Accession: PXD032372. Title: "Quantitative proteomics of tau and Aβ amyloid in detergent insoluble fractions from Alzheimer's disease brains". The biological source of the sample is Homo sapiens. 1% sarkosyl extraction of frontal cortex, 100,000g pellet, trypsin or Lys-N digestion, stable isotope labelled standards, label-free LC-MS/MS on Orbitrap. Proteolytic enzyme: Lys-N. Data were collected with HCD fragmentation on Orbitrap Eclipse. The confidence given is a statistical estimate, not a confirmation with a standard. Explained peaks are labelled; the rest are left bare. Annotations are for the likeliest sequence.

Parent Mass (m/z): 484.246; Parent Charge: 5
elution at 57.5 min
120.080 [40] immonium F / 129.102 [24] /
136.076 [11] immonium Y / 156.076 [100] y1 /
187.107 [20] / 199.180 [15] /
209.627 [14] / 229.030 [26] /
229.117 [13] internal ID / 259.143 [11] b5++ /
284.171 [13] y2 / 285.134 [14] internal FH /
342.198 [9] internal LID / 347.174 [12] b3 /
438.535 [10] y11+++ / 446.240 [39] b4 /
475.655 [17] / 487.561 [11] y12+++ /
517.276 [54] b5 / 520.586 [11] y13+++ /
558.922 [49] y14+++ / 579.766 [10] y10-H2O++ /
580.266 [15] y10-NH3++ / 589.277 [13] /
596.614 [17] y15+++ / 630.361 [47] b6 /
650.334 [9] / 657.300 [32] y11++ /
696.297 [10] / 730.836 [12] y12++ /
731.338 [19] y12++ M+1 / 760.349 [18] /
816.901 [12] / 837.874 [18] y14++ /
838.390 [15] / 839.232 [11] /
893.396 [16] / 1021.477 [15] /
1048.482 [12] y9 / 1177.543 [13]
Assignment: KAM[Oxidation]VALIDVFHQYSGREGDKH
Confidence: 99%
Mods: oxidation on M3 | Molecular formula: C106H165N31O32S | Protein: Protein S100-B (S100B, P04271)